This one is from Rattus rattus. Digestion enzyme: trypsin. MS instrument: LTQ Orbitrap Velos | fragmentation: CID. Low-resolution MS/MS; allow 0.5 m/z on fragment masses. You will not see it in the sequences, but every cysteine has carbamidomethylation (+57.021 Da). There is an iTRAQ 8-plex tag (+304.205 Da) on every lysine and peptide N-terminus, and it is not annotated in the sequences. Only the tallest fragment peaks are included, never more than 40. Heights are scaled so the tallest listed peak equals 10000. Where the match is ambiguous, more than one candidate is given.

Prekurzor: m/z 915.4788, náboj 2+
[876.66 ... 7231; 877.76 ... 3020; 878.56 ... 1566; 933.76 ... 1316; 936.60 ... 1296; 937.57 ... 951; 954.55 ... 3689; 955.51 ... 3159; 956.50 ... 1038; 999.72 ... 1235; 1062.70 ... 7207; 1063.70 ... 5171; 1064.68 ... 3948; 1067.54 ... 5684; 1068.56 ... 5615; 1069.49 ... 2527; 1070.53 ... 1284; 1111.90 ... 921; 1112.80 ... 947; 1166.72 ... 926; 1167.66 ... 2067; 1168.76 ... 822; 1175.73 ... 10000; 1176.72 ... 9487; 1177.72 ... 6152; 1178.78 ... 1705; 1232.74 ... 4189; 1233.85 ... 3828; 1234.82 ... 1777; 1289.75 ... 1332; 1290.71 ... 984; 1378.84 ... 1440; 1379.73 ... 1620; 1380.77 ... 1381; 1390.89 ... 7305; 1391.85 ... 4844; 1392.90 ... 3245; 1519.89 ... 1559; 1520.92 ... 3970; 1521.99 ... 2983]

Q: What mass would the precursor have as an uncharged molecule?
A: 1828.943 Da. Working: subtract the proton mass 1.00728 from the m/z, then multiply by 2.

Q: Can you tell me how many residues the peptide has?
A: Number of residues: 14.

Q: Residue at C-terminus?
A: Tyrosine, written Y.

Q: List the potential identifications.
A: M[Oxidation]IVVLGEIGGTEEY [confident, 99%]

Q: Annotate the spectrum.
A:
b5 876.66
b5 13C 877.76
b6 933.76
y9 954.55
b7 1062.70
b7 13C 1063.70
y10 1067.54
y11 1166.72
b8 1175.73
b9 1232.74
b9 13C 1233.85
b10 1289.75
b10 13C 1290.71
y13 1378.84
b11 1390.89
b11 13C 1391.85
b12 1519.89

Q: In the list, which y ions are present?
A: y9, y10, y11 and y13.

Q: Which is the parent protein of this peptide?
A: ATP-citrate synthase (Acly, P16638, Rattus norvegicus), residues 711 to 724.

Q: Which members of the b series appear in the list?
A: b5, b6, b7, b8, b9, b10, b11 and b12.

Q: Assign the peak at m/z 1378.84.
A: m/z 1378.84 is labelled y13, which refers to the last 13 residues (IVVLGEIGGTEEY), charge 1+.